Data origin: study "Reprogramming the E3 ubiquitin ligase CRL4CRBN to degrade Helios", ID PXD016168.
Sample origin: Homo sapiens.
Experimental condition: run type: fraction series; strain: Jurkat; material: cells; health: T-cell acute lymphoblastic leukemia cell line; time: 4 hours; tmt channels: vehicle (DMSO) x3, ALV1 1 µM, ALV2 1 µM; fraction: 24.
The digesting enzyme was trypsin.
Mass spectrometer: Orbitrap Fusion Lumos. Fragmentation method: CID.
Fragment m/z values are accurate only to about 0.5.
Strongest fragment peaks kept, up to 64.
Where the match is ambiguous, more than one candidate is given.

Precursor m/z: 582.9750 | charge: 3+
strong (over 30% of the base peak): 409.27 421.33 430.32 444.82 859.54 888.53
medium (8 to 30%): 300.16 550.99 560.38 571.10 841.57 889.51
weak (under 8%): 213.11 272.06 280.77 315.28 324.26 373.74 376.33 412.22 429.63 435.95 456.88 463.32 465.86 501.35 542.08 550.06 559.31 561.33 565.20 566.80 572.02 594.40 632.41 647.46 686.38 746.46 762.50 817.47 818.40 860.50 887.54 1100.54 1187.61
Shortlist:
* (tmt)-EC(cam)INAAPDSPSK(tmt), 0.99
Modifications: a TMT 6/10/11-plex tag on the N-terminus, carbamidomethylation on C2 and a TMT 6/10/11-plex tag on K12; Molecular formula: C68[13C]8H125N17[15N]2O25S; Calculated monoisotopic mass: 1745.9024 Da; Matched intensity: 91%; Backbone bonds with an ion: 9 of 11; Source protein: BRCA1-associated protein (BRAP, Q7Z569); Residues whose order the peaks leave open: E1-I3
Labelled peaks: 430.32: y6(2+), 888.53: b6, 409.27: b5(2+), 444.82: b6(2+), 859.54: y6, 421.33: y6-H2O(2+), 560.38: y3, 550.99: b8(2+), 889.51: b6 13C, 841.57: y6-H2O, 817.47: b5, 373.74: b4(2+), 594.40: b9(2+), 280.77: y3(2+), 465.86: y7(2+), 647.46: y4, 463.32: y2, 860.50: y6 13C, 561.33: y3 13C, 324.26: y4(2+), 746.46: b4, 1187.61: b9, 376.33: y1, 762.50: y5, 1100.54: b8, 632.41: b3, 818.40: b5 13C